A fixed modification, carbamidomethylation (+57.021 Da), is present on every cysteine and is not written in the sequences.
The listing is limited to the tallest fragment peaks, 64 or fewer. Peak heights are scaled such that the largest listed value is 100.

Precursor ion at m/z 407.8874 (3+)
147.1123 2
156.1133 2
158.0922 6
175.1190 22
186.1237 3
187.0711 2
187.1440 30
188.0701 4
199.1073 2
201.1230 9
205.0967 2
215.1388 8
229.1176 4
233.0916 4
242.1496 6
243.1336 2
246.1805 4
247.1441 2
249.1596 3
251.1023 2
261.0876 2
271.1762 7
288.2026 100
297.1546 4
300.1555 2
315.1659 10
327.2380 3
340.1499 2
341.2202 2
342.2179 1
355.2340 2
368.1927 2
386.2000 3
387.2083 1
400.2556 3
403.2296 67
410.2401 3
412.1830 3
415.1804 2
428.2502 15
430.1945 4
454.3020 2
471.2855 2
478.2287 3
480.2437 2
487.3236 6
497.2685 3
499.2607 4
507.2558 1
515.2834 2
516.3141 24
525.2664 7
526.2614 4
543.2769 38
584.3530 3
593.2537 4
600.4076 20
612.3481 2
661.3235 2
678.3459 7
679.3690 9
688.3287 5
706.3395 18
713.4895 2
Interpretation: KGELDYLDLR (confidence 50%); alternatively KGELDYIDLR (confidence 50%)
The I/L forms fit the peaks equally well.
Marked peaks (first sequence): 158.09 is y1-NH3, 175.12 is y1, 186.12 is b2, 187.07 is GE internal, 201.12 is LD-CO internal, 215.14 is EL-CO internal, 229.12 is LD internal, 243.13 is EL internal, 271.18 is y2-NH3, 288.20 is y2, 297.15 is b3-H2O, 300.16 is GEL internal, 315.17 is b3, 386.20 is y3-NH3, 400.26 is a4, 403.23 is y3, 410.24 is b4-H2O, 415.18 is GELD internal, 428.25 is b4, 515.28 is a5, 516.31 is y4, 525.27 is b5-H2O, 543.28 is b5, 678.35 is a6, 688.33 is b6-H2O, 706.34 is b6

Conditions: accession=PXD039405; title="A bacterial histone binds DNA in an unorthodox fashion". Experimental condition: organism: Bdellovibrio bacteriovorus; material: cells; extract: whole cell extract; method: Q Exactive, HCD, 120 min gradient. Peptides were generated by digestion with trypsin. Tandem mass spectra were obtained by HCD.